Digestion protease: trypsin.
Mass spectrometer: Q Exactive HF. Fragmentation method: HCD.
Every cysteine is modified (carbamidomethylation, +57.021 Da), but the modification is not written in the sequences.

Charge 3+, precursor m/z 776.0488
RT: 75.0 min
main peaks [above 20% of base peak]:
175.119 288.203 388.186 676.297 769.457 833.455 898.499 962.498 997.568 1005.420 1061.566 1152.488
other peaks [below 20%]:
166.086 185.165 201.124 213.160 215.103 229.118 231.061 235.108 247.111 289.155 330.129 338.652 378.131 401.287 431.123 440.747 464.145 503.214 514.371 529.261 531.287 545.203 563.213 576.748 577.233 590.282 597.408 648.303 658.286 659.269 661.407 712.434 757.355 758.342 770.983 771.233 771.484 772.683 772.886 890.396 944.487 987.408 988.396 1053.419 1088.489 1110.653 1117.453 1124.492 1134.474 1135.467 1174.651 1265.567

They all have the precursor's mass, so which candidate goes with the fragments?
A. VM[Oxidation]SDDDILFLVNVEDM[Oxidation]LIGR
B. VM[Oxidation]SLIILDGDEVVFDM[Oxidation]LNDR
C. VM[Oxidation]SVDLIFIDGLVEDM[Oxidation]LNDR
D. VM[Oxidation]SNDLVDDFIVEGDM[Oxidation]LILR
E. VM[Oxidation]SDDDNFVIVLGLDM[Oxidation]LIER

VM[Oxidation]SNDLVDDFIVEGDM[Oxidation]LILR, labeled D.

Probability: 0.99
Peak assignments: 175.12 (y1) | 288.20 (y2) | 401.29 (y3) | 514.37 (y4) | 661.41 (y5) | 833.46 (y7) | 962.50 (y8) | 1061.57 (y9) | 531.29 (y9^2+) | 1174.65 (y10) | 247.11 (b2) | 563.21 (b5) | 676.30 (b6) | 890.40 (b8) | 1005.42 (b9) | 1152.49 (b10) | 1265.57 (b11) | 597.41 (y5-CH4SO) | 712.43 (y6-CH4SO) | 769.46 (y7-CH4SO) | 898.50 (y8-CH4SO) | 944.49 (y8-H2O) | 997.57 (y9-CH4SO) | 1110.65 (y10-CH4SO) | 545.20 (b5-H2O) | 658.29 (b6-H2O) | 659.27 (b6-NH3) | 757.36 (b7-H2O) | 758.34 (b7-NH3) | 987.41 (b9-H2O) | 988.40 (b9-NH3) | 1088.49 (b10-CH4SO) | 1134.47 (b10-H2O) | 1135.47 (b10-NH3) | 648.30 (a6) | 1124.49 (a10) | 185.17 (internal-LV-CO) | 201.12 (internal-DL-CO) | 213.16 (internal-LV) | 215.10 (internal-VD) | 229.12 (internal-DL) | 231.06 (internal-DD) | 330.13 (internal-VDD) | 378.13 (internal-DDF) | 464.15 (internal-M[Oxidation]SND)